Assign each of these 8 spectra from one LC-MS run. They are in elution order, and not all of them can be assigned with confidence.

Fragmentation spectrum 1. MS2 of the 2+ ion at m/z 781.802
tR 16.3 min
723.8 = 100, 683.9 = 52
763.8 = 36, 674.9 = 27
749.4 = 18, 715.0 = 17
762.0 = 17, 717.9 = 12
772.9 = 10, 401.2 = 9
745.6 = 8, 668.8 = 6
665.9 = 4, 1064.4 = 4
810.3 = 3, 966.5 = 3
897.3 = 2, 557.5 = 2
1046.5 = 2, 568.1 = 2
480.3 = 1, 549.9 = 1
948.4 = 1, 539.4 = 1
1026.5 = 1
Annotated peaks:
mz,ion
401.2,y3
480.3,b2
557.5,y5-H3PO4
568.1,y4
772.9,precursor-H2O^2
810.3,b6-H3PO4
897.3,b7-H3PO4
1064.4,b8-H3PO4
Proposed sequence: (tmt)-SYS(ph)SSSSS(ph)PER
Confidence in the match: less likely
Next best: (tmt)-SYSS(ph)SSSS(ph)PER (less likely); (tmt)-SYSSS(ph)SSS(ph)PER (less likely); (tmt)-SYSSSS(ph)SS(ph)PER (less likely)
Protein match: Zinc finger Ran-binding domain-containing protein 2 (ZRANB2, O95218)
Position in protein: 273-283
Protein's organism: Homo sapiens
Measured neutral mass: 1561.589 Da

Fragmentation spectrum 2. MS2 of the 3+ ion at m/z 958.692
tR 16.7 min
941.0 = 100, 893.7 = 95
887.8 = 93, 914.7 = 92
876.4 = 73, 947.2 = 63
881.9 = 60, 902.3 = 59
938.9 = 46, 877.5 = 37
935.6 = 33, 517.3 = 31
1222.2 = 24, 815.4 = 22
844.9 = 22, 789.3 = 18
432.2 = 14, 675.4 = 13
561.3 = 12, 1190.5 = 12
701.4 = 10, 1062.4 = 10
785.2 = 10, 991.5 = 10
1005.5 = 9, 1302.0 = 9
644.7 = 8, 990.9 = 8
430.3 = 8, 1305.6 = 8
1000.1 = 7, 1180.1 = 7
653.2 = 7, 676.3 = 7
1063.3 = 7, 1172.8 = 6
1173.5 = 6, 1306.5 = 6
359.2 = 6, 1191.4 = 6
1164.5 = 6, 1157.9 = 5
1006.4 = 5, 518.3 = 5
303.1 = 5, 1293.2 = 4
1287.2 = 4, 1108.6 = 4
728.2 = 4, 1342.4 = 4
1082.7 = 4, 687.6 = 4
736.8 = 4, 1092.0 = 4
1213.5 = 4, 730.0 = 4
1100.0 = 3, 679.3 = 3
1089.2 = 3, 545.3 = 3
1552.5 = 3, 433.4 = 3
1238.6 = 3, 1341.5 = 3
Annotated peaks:
mz,ion
303.1,y2
359.2,b1
430.3,b2
432.2,y3
517.3,b3
518.3,b3+i
561.3,y4
675.4,y5
676.3,y5+i
701.4,b5
785.2,y12^2
789.3,y6
815.4,b6
844.9,b13^2
876.4,y7
877.5,y7+i
902.3,b7
935.6,b14^2
990.9,b15-H2O^2
1000.1,b15^2
1005.5,y8
1006.4,y8+i
1062.4,b8
1063.3,b8+i
1108.6,b18-H3PO4^2
1190.5,b9
1191.4,b9+i
1222.2,b19^2
1305.6,b10
1306.5,b10+i
1341.5,b21-H2O^2
1552.5,y12-NH3
Proposed sequence: (tmt)-EASPSNSC(cam)QDS(ph)TDT(ph)ESNNEEQR
Confidence in the match: about even
Next best: (tmt)-EASPSNSC(cam)QDS(ph)T(ph)DTESNNEEQR (less likely); (tmt)-EASPSNSC(cam)QDST(ph)DT(ph)ESNNEEQR (less likely)
Protein match: DNA-binding protein Ikaros (IKZF1, Q13422)
Position in protein: 387-408
Protein's organism: Homo sapiens
Measured neutral mass: 2873.054 Da

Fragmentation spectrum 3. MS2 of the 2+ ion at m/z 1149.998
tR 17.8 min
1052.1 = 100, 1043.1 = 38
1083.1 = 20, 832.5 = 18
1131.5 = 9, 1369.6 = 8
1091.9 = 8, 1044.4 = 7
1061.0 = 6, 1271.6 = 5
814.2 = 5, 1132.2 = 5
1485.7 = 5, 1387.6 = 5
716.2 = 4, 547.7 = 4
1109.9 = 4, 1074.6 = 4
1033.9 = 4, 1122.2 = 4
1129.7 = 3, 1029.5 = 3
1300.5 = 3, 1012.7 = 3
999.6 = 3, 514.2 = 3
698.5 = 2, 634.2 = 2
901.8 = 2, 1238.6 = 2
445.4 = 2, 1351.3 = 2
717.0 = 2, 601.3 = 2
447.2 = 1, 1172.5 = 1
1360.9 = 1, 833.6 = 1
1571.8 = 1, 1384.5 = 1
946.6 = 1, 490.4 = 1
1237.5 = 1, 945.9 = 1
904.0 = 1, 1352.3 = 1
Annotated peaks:
mz,ion
445.4,b2
490.4,y3
514.2,b3-H3PO4
601.3,b4-H3PO4
634.2,y5
814.2,b5
832.5,y7
833.6,y7+i
999.6,y8
1029.5,y9-H3PO4
1044.4,b7
1074.6,b8-H3PO4
1172.5,b8
1237.5,y10-H2O
1238.6,y10-NH3
1300.5,b9
1369.6,b10-H3PO4
1387.6,y12-H3PO4
1485.7,y12
Proposed sequence: (tmt)-SQS(ph)SDTEQQS(ph)PTSGGGK(tmt)
Confidence in the match: more likely than not
Next best: (tmt)-SQSS(ph)DTEQQS(ph)PTSGGGK(tmt) (less likely); (tmt)-S(ph)QSSDTEQQS(ph)PTSGGGK(tmt) (less likely)
Protein match: Eukaryotic translation initiation factor 4B (EIF4B, P23588)
Position in protein: 495-511
Protein's organism: Homo sapiens
Measured neutral mass: 2297.981 Da

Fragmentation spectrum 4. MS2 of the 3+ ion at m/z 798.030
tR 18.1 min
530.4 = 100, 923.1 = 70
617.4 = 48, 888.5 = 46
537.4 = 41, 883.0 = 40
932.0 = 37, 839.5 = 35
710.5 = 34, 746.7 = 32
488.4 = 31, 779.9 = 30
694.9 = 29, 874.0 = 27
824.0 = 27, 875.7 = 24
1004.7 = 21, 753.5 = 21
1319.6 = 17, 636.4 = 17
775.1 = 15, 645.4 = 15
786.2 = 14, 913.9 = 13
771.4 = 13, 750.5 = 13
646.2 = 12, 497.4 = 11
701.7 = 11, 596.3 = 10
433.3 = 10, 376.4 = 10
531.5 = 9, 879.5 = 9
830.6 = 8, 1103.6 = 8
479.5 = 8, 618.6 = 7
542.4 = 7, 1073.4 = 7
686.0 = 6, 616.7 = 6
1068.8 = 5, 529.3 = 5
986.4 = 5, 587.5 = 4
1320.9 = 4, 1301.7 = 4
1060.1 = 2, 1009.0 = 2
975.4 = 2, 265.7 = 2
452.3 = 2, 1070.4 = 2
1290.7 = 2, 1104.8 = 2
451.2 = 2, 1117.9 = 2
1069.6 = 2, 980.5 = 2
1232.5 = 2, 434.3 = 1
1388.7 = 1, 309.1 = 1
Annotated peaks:
mz,ion
265.7,y3^2
376.4,y1
433.3,y2
434.3,y2+i
488.4,b7-H3PO4^2
530.4,y3
531.5,y3+i
537.4,b7^2
542.4,b3-H3PO4
596.3,b9-H3PO4^2
617.4,y4
618.6,y4+i
636.4,b9-H2O^2
645.4,b9^2
686.0,b10-H2O^2
694.9,b10^2
710.5,b11-H3PO4^2
746.7,y12^2 or y5
750.5,b11-H2O^2
775.1,b12-H3PO4^2
824.0,b12^2
839.5,b13-H3PO4^2
875.7,y6
879.5,b13-H2O^2
883.0,b14-H3PO4^2
888.5,b13^2
923.1,b14-H2O^2
932.0,b14^2
975.4,b7-H3PO4
1004.7,y7
1009.0,b16^2
1073.4,b7
1103.6,y8
1104.8,y8+i
1290.7,b10-H3PO4
1301.7,y10-H2O
1319.6,y10
1388.7,b10
Proposed sequence: (tmt)-S(ph)RSTC(cam)GDSEVEEESPGK(tmt)
Confidence in the match: about even
Next best: (tmt)-SRS(ph)TC(cam)GDSEVEEESPGK(tmt) (less likely); (tmt)-SRST(ph)C(cam)GDSEVEEESPGK(tmt) (less likely)
Protein match: Bromodomain-containing protein 1 (BRD1, O95696)
Position in protein: 801-817
Protein's organism: Homo sapiens
Measured neutral mass: 2391.068 Da

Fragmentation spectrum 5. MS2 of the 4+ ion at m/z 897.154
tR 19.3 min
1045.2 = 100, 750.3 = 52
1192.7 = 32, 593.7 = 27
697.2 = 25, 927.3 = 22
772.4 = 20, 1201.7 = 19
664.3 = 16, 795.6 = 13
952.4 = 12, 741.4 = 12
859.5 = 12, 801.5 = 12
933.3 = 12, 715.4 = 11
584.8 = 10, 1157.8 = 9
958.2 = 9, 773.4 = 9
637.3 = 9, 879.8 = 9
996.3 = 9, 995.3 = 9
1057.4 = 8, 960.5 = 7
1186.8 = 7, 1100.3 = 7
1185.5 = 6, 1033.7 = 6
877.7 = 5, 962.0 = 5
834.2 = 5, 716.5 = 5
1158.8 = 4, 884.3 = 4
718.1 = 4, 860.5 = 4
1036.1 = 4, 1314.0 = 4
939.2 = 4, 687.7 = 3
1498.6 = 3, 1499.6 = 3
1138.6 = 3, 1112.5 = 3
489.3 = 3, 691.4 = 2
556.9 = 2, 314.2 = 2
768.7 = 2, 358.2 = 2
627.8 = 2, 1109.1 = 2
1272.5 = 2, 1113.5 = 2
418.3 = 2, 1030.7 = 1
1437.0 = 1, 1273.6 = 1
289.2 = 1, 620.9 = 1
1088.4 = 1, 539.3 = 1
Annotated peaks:
mz,ion
289.2,y2
418.3,y3
489.3,y4
556.9,b7^2
593.7,y11^2
715.4,y6
716.5,y6+i
741.4,a4
750.3,y14^2
768.7,b19-H3PO4^3
772.4,y7
773.4,y7+i
859.5,y8
860.5,y8+i
960.5,y9
995.3,b15^2
1112.5,b7
1113.5,b7+i
1157.8,b18^2
1185.5,y11
1314.0,b21^2
1498.6,y14
1499.6,y14+i
Proposed sequence: (tmt)-RSS(ph)EEVDGQHPAQEEVPESPQTSGPEAENR
Confidence in the match: about even
Next best: (tmt)-RS(ph)SEEVDGQHPAQEEVPESPQTSGPEAENR (about even); (tmt)-RSSEEVDGQHPAQEEVPES(ph)PQTSGPEAENR (less likely)
Protein match: CapZ-interacting protein (RCSD1, Q6JBY9)
Position in protein: 266-295
Protein's organism: Homo sapiens
Measured neutral mass: 3584.587 Da

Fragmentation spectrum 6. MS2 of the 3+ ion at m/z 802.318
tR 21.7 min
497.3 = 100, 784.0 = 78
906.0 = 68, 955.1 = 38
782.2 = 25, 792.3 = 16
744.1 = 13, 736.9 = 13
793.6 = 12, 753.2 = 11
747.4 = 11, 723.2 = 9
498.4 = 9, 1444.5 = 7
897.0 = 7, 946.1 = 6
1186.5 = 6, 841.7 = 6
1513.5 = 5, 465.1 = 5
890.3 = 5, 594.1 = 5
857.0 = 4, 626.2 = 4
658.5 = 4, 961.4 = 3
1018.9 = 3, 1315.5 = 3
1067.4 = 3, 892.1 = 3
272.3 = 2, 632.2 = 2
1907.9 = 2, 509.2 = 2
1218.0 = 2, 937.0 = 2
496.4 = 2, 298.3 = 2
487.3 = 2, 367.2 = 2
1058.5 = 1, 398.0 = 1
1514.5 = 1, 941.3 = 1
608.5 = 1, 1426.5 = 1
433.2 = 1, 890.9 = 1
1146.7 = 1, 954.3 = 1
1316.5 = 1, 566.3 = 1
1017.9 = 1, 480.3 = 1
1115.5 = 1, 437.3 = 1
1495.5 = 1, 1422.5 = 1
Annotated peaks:
mz,ion
272.3,y2
487.3,b3
497.3,y5
498.4,y5+i
509.2,b9-H3PO4^2
658.5,b11^2
784.0,y16-H3PO4^2
841.7,b15-H3PO4^2
890.3,b15^2
906.0,b16-H3PO4^2
955.1,b16^2
961.4,y9
1018.9,b19-H3PO4^2
1115.5,b9
1186.5,b10
1315.5,b11
1316.5,b11+i
1444.5,b12
1513.5,b13-H3PO4
1514.5,b13-H3PO4+i
1907.9,b17-H3PO4
Proposed sequence: (tmt)-AADS(ph)SDSDGAEES(ph)PAEPGAPR
Confidence in the match: about even
Next best: (tmt)-AADSS(ph)DSDGAEES(ph)PAEPGAPR (less likely); (tmt)-AADSSDS(ph)DGAEES(ph)PAEPGAPR (less likely)
Protein match: Intron Large complex component GCFC2 (GCFC2, P16383)
Position in protein: 13-33
Protein's organism: Homo sapiens
Measured neutral mass: 2403.932 Da

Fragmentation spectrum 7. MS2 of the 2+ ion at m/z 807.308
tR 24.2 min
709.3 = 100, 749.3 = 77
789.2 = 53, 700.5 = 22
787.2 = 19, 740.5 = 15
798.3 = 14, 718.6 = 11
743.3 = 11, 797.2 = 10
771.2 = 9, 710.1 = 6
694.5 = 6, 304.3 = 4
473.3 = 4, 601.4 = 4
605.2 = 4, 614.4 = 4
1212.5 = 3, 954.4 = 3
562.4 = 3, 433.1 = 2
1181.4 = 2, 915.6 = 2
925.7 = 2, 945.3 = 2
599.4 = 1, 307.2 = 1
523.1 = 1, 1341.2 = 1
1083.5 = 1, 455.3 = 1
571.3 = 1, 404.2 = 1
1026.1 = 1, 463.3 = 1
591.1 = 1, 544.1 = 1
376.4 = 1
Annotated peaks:
mz,ion
304.3,y2
433.1,y3
562.4,y4
601.4,b4-H3PO4
798.3,precursor-H2O^2
954.4,b6-H3PO4
1083.5,b7-H3PO4
1212.5,b8-H3PO4
Proposed sequence: (tmt)-SSS(ph)QS(ph)WEEER
Confidence in the match: more likely than not
Next best: (tmt)-S(ph)SSQS(ph)WEEER (less likely); (tmt)-SS(ph)SQS(ph)WEEER (less likely)
Protein match: Microtubule organization protein AKNA (AKNA, Q7Z591)
Position in protein: 36-45
Protein's organism: Homo sapiens
Measured neutral mass: 1612.601 Da

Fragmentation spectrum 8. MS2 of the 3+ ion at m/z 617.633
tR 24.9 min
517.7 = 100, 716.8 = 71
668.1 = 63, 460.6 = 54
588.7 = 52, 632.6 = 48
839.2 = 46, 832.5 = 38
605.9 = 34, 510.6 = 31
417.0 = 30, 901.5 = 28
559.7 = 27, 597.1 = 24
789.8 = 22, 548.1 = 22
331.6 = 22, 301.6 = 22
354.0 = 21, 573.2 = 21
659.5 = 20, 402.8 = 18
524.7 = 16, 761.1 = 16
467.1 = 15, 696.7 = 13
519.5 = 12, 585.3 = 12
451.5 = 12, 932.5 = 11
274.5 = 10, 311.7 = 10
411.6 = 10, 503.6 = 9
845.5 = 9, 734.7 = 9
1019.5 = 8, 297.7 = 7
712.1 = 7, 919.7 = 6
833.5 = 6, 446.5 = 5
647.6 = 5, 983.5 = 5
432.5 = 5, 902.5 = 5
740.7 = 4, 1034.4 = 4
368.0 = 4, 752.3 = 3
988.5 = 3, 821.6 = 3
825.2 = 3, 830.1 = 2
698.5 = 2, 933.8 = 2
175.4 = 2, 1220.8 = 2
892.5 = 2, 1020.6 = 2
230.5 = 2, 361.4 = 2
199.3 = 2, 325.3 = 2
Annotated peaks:
mz,ion
175.4,y1
274.5,y2
301.6,b1
331.6,y3
460.6,y4
467.1,y10^2
510.6,y11^2
517.7,y5
519.5,b9-H3PO4^2
524.7,b4-H3PO4
548.1,b10-H3PO4^2
559.7,b9-H2O^2
585.3,precursor-H3PO4^3
588.7,y6
597.1,b10^2
632.6,b11^2
647.6,b13-H3PO4^2
668.1,b12^2
696.7,b13^2
712.1,b14-H3PO4^2
716.8,y8
734.7,b6-H3PO4
740.7,b15-H3PO4^2
752.3,b14-H2O^2
761.1,b14^2
789.8,b15^2
832.5,b6
833.5,b6+i
839.2,b16^2
845.5,y9
919.7,b7
Proposed sequence: (tmt)-APGS(ph)PLSSEGAAGEGVR
Confidence in the match: almost certain
Protein match: CapZ-interacting protein (RCSD1, Q6JBY9)
Position in protein: 213-229
Protein's organism: Homo sapiens
Measured neutral mass: 1849.877 Da

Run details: Taxon: Homo sapiens. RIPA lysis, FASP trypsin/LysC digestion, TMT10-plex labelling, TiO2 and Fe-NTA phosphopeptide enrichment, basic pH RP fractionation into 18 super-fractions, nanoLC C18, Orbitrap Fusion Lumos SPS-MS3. Experimental condition: strain: ALL-5 primary acute lymphoblastic leukemia cells; material: cells (G1 phase, elutriated); health: acute lymphoblastic leukemia; medium: Iscove's Modified Dulbecco's Medium with supplements; extract: phosphopeptide enriched (TiO2 and Fe-NTA). The sample was digested using trypsin. The measurements were made on Orbitrap Fusion Lumos. Fragment tolerance: 0.5 m/z.